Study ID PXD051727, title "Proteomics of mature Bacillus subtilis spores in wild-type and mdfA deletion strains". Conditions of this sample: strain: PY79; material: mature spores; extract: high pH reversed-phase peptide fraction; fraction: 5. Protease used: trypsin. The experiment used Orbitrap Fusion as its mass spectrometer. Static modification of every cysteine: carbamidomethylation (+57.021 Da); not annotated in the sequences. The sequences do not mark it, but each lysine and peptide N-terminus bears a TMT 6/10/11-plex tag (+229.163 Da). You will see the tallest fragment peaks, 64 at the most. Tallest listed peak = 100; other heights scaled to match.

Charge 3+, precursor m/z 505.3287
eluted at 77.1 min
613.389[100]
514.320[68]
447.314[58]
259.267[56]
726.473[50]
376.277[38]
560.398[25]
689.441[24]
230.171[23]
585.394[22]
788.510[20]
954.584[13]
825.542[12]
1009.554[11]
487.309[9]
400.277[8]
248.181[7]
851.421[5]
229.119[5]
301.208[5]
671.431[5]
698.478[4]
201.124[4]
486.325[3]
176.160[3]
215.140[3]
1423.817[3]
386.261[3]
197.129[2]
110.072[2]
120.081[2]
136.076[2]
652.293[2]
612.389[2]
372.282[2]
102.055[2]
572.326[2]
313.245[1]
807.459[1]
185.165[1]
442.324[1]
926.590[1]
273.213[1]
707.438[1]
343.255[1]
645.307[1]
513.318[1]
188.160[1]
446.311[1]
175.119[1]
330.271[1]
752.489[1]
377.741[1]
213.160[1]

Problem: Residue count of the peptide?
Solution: 10 amino acid residues.

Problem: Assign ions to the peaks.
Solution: 102.055 imm(E) | 185.165 internal-VI-CO | 201.124 internal-VE-CO | 213.160 internal-VI | 229.119 internal-VE | 230.171 whole tag | 273.213 a1 | 301.208 b1 | 372.282 a2 | 376.277 y1 | 400.277 b2 | 447.314 y2 | 486.325 a3 | 514.320 b3 | 560.398 y3 | 585.394 a4 | 613.389 b4 | 671.431 y4-H2O | 689.441 y4 | 698.478 a5 | 726.473 b5 | 788.510 y5 | 825.542 b6 | 926.590 a7 | 954.584 b7

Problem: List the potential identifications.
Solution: AVNVIVEIAK
Reliability: very strong, 99%
Other possibilities: nothing close